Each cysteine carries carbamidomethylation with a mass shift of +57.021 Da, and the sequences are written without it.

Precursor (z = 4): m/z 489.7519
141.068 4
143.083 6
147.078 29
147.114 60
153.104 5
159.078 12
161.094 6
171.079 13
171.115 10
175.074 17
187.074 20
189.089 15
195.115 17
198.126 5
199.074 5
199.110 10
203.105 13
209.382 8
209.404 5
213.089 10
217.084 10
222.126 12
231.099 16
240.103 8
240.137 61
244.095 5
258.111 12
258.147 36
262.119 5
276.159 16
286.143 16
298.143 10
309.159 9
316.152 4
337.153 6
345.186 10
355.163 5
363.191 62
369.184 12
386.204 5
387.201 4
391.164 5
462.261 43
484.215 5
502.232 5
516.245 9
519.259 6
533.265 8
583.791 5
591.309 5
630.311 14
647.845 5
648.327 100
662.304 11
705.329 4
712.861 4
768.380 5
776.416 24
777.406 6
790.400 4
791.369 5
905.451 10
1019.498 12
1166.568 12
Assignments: none made
Proposed sequence: unknown
Neutral mass: 1954.978 Da

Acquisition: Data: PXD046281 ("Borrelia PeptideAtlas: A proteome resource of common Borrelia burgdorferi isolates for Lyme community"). Organism of origin: Borreliella burgdorferi.